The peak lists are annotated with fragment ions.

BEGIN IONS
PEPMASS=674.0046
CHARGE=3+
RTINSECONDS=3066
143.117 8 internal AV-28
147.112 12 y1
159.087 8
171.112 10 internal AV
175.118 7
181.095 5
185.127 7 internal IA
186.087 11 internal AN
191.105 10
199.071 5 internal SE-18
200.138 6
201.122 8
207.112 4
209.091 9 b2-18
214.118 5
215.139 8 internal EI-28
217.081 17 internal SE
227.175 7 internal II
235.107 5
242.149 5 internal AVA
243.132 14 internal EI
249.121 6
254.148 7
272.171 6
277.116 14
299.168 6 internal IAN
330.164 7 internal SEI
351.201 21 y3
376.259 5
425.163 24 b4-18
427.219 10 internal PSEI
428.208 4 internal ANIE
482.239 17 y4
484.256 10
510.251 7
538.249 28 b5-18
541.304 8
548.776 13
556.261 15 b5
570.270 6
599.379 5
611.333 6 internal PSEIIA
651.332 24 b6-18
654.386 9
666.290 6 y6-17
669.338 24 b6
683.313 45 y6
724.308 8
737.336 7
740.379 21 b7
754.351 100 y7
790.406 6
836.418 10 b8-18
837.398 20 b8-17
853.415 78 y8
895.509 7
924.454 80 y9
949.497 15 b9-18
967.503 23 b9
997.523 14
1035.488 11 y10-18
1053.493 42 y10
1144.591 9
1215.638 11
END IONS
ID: EPSEIIANIEAVANSMGFK (99%)
Modifications: none
Elemental formula: C88H142N22O30S
Cleavages seen: 11 of 18
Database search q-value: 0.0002
Stretches of unproven order: E1-I5, N8-I9, N14-S15, G17-F18

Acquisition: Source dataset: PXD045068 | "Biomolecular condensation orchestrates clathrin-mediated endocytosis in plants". The analysed material came from Arabidopsis thaliana. Sample conditions: strain: PSB-D; material: cell suspension culture. Protease for the digest: trypsin. Source instrument: Q Exactive.